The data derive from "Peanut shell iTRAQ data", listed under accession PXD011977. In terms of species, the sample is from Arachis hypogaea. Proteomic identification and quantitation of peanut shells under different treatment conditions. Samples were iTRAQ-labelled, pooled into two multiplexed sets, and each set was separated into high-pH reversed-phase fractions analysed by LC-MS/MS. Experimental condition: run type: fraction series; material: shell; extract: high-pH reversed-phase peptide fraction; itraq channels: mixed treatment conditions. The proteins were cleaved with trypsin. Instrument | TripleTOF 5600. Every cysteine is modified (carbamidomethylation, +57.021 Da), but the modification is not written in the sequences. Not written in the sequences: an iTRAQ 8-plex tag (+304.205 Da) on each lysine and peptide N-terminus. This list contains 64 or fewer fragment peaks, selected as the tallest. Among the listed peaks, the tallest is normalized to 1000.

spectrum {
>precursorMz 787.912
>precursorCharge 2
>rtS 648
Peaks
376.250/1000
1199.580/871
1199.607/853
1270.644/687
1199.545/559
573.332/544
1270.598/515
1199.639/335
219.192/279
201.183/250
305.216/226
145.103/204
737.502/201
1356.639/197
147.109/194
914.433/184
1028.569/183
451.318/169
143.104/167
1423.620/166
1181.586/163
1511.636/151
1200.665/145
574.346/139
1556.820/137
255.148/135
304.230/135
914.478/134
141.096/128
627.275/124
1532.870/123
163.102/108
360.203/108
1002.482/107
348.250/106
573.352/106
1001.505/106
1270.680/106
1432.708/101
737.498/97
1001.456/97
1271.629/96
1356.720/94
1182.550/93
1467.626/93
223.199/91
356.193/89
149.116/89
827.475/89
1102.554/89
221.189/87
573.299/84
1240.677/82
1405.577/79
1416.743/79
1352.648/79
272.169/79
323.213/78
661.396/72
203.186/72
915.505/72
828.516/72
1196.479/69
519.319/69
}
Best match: APTSPEDLTSPR
How sure: 90%
Molecular formula: C60[13C]7H111N18[15N]O24
Monoisotopic mass: 1573.8255 Da
Intensity explained: 28%
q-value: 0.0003
Neutral mass: 1573.809 Da
Order not fixed by the main ion series: S4-D7, L8-S10, P11-R12
Peak annotations: y2-NH3 = 255.15, y2 = 272.17, a1 = 348.25, b1 = 376.25, y5 = 573.33, b3 = 574.35, y9 = 1001.51, b7 = 1002.48, y10 = 1102.55, y11-H2O = 1181.59, y11-NH3 = 1182.55, y11 = 1199.58